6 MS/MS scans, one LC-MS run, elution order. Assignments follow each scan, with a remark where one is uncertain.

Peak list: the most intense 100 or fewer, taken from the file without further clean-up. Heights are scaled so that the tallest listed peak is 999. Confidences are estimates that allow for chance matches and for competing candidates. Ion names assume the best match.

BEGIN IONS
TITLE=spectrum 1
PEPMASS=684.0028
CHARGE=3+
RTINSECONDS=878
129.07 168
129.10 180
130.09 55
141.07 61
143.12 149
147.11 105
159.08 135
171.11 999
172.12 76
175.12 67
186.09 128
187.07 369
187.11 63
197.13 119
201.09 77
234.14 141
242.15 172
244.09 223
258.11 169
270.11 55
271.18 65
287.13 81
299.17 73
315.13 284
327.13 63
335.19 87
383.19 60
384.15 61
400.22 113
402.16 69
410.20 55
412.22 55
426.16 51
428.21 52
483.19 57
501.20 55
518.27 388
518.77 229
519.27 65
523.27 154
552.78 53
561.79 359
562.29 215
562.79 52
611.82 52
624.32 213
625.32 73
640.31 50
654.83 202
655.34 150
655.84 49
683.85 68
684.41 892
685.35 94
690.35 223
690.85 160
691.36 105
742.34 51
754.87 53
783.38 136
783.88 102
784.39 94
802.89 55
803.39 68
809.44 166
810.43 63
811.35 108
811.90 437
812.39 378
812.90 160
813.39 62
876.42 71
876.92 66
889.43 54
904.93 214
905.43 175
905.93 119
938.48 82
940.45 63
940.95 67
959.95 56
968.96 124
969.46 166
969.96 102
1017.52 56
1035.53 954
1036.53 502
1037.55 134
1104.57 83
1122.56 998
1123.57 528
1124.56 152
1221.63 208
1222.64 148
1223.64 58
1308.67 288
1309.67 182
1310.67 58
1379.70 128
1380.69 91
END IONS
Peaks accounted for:
147.11: y1
234.14: y2
335.19: y3
523.27: y5
624.32: y6
809.44: y7
938.48: y8
1035.53: y9
518.27: y9++
1122.56: y10
561.79: y10++
1221.63: y11
1308.67: y12
654.83: y12++
1379.70: y13
690.35: y13++
754.87: y14++
783.38: y15++
811.90: y16++
876.42: y17++
904.93: y18++
940.45: y19++
968.96: y20++
171.11: b2
242.15: b3
299.17: b4
428.21: b5
742.34: b9
129.10: y1-H2O
130.09: y1-NH3
1017.52: y9-H2O
1104.57: y10-H2O
552.78: y10-H2O++
802.89: y16-H2O++
803.39: y16-NH3++
959.95: y20-H2O++
410.20: b5-H2O
811.35: b10-H2O
143.12: a2
271.18: a4
400.22: a5
129.07: GA internal
141.07: AS-H2O internal
159.08: AS internal
186.09: GAG internal
187.07: GE internal
187.11: SV internal
201.09: EA internal
244.09: GEG internal
258.11: AGE internal
315.13: GAGE internal
412.22: PEK[+57.0215] internal
172.12: b2 isotope
518.77: y9++ isotope
519.27: y9++ 2nd isotope
562.29: y10++ isotope
562.79: y10++ 2nd isotope
625.32: y6 isotope
655.34: y12++ isotope
655.84: y12++ 2nd isotope
690.85: y13++ isotope
691.36: y13++ 2nd isotope
783.88: y15++ isotope
784.39: y15++ 2nd isotope
810.43: y7 isotope
812.39: y16++ isotope
812.90: y16++ 2nd isotope
876.92: y17++ isotope
905.43: y18++ isotope
905.93: y18++ 2nd isotope
969.46: y20++ isotope
969.96: y20++ 2nd isotope
1036.53: y9 isotope
1037.55: y9 2nd isotope
1123.57: y10 isotope
1124.56: y10 2nd isotope
1222.64: y11 isotope
1223.64: y11 2nd isotope
1309.67: y12 isotope
1310.67: y12 2nd isotope
1380.69: y13 isotope
Rank 1: LGAGEGGEASVSPEK[+57.0215]TSTTSK
Assignment confidence: fairly confident, 90%
Precursor error: +0.2 ppm; Matched intensity: 87%; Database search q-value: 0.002

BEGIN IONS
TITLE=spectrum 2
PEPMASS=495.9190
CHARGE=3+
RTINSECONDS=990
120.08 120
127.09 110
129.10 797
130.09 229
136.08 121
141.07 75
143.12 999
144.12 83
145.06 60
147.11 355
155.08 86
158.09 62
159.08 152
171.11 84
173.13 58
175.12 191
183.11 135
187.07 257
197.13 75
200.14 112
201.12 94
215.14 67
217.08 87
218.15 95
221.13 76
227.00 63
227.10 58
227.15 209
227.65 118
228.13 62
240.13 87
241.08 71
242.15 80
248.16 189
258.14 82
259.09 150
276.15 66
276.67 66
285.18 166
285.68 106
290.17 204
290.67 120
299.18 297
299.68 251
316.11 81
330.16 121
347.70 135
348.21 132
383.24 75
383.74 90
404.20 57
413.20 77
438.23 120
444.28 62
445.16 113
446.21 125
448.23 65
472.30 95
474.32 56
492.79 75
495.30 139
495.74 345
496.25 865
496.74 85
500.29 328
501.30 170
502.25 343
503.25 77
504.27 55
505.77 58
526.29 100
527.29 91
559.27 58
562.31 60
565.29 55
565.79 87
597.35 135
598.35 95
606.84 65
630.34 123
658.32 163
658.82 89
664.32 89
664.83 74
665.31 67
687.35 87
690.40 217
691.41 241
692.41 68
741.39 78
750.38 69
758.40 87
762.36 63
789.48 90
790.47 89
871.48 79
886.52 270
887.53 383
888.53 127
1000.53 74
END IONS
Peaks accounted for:
147.11: y1
276.15: y2
502.25: y4
630.34: y5
758.40: y6
871.48: y7
1000.53: y8
565.29: y9++
658.32: y11++
171.11: b1
228.13: b2
129.10: y1-H2O
130.09: y1-NH3
258.14: y2-H2O
143.12: a1
200.14: a2
316.11: GEE internal
445.16: GEEE internal
144.12: a1 isotope
503.25: y4 isotope
658.82: y11++ isotope
Rank 1: [+57.0215]-IGEEEIQKPEEK
Assignment confidence: leaning, 70%

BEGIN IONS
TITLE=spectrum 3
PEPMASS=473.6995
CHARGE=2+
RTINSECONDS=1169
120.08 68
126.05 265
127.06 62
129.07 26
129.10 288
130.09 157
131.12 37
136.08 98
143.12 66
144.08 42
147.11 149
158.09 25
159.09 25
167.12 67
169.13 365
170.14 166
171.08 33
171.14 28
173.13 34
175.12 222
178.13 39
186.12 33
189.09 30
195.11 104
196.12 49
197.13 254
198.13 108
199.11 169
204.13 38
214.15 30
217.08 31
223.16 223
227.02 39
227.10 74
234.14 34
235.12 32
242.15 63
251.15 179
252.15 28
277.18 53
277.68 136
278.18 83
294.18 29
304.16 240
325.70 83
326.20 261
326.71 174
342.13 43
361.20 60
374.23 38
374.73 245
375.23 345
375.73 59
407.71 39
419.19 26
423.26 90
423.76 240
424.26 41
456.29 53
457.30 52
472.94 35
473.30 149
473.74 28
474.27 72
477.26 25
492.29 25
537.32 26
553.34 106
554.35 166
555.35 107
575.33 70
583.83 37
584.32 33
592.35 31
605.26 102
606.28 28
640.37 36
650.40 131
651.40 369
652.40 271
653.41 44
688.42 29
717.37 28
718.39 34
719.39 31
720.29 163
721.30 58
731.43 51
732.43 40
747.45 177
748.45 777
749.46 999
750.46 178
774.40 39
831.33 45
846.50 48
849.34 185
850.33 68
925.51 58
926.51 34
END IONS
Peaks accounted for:
175.12: y1
304.16: y2
419.19: y3
605.26: y4
720.29: y5
849.34: y6
227.10: b2
342.13: b3
158.09: y1-NH3
831.33: y6-H2O
199.11: a2
159.09: imm(W)
721.30: y5 isotope
850.33: y6 isotope
Rank 1: PEDWDER
Assignment confidence: fairly confident, 90%
Precursor error: +1.7 ppm; Matched intensity: 13%; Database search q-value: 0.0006

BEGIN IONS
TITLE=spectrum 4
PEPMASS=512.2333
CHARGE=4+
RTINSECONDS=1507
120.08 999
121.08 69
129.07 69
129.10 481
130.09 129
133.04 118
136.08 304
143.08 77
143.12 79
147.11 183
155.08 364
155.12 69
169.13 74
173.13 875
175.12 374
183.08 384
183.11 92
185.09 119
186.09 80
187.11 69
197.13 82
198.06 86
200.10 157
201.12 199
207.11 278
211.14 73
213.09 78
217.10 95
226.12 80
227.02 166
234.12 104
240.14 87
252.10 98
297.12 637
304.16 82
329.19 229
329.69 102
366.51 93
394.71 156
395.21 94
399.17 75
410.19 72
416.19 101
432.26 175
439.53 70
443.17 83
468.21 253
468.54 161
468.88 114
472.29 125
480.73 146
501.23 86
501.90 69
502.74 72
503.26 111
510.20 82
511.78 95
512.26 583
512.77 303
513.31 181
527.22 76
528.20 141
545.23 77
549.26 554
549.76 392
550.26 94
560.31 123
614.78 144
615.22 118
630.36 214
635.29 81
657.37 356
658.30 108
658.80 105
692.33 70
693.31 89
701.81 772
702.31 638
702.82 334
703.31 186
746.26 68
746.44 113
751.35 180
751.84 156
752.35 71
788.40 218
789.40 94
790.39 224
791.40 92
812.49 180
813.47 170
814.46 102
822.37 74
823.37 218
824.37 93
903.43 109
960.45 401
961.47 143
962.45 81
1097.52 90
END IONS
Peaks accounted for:
175.12: y1
304.16: y2
432.26: y3
560.31: y4
657.37: y5
329.19: y5++
788.40: y6
394.71: y6++
903.43: y7
960.45: y8
480.73: y8++
1097.52: y9
549.26: y9++
366.51: y9+++
614.78: y10++
410.19: y10+++
658.30: y11++
701.81: y12++
468.21: y12+++
751.35: y13++
501.23: y13+++
183.08: b2
297.12: b3
545.23: b5
693.31: y12-NH3++
527.22: b5-H2O
528.20: b5-NH3
155.08: a2
173.13: TV-CO internal
183.11: TV-H2O internal
187.11: VS internal
201.12: TV internal
226.12: PQ internal
443.17: SSMH internal
120.08: imm(F)
121.08: imm(F) isotope
329.69: y5++ isotope
395.21: y6++ isotope
468.54: y12+++ isotope
468.88: y12+++ 2nd isotope
549.76: y9++ isotope
550.26: y9++ 2nd isotope
658.80: y11++ isotope
702.31: y12++ isotope
702.82: y12++ 2nd isotope
703.31: y12++ 3rd isotope
751.84: y13++ isotope
752.35: y13++ 2nd isotope
789.40: y6 isotope
Rank 1: [-18.0106]-EANFTVSSMHGDMPQKER
Assignment confidence: leaning, 70%

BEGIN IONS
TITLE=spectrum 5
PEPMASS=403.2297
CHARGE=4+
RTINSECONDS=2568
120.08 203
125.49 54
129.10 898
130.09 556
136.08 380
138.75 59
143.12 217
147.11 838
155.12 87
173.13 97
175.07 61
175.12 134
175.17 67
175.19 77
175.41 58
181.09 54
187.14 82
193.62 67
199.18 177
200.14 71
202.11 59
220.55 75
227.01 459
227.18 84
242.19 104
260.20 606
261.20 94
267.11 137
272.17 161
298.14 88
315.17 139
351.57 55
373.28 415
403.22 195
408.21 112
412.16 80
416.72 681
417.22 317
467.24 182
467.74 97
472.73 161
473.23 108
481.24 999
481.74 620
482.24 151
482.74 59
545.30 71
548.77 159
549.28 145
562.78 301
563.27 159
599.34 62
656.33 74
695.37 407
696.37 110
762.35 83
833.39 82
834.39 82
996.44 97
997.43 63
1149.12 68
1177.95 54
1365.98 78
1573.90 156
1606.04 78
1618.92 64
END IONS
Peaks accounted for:
147.11: y1
260.20: y2
373.28: y3
187.14: y3++
200.14: b2
315.17: b3
695.37: b7
416.72: b8++
481.24: b9++
562.78: b10++
129.10: y1-H2O
130.09: y1-NH3
242.19: y2-H2O
298.14: b3-NH3
408.21: b8-NH3++
472.73: b9-NH3++
199.18: LL-CO internal
227.18: LL internal
267.11: HE internal
136.08: imm(Y)
261.20: y2 isotope
417.22: b8++ isotope
473.23: b9-NH3++ isotope
481.74: b9++ isotope
482.24: b9++ 2nd isotope
482.74: b9++ 3rd isotope
563.27: b10++ isotope
Rank 1: KADVD[-18.0106]AIHEYLLLK
Assignment confidence: leaning, 80%

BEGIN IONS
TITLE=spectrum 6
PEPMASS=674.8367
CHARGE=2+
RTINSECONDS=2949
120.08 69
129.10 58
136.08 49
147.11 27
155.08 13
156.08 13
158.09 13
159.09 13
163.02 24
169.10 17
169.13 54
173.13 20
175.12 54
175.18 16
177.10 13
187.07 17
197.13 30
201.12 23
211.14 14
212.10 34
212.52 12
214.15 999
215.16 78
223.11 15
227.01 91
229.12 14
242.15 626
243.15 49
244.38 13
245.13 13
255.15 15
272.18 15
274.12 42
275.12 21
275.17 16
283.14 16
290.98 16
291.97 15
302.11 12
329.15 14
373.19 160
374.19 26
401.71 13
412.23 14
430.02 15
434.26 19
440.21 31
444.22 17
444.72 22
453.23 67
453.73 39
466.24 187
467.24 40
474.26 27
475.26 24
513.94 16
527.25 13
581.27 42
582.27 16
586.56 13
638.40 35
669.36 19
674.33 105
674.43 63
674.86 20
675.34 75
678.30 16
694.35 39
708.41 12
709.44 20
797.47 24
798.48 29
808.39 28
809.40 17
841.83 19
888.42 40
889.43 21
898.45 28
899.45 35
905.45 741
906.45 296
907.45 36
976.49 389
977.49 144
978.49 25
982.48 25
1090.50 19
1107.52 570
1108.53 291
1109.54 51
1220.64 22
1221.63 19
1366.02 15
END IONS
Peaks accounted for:
175.12: y1
466.24: y4
581.27: y5
694.35: y6
808.39: y7
905.45: y8
453.23: y8++
976.49: y9
1107.52: y10
242.15: b2
373.19: b3
444.22: b4
158.09: y1-NH3
888.42: y8-NH3
444.72: y8-NH3++
1090.50: y10-NH3
214.15: a2
169.10: AP internal
201.12: LD-CO internal
212.10: PN internal
229.12: LD internal
245.13: LM internal
283.14: APN internal
440.21: PNLD internal
120.08: imm(F)
215.16: a2 isotope
243.15: b2 isotope
374.19: b3 isotope
453.73: y8++ isotope
467.24: y4 isotope
582.27: y5 isotope
809.40: y7 isotope
889.43: y8-NH3 isotope
906.45: y8 isotope
907.45: y8 2nd isotope
977.49: y9 isotope
978.49: y9 2nd isotope
1108.53: y10 isotope
1109.54: y10 2nd isotope
Rank 1: [+57.0215]-ALMAPNLDSFGR
Assignment confidence: tentative, 60%

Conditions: The specimen is from Homo sapiens. Proteolysis: trypsin. Fragmentation: HCD; instrument: Orbitrap Exploris 480.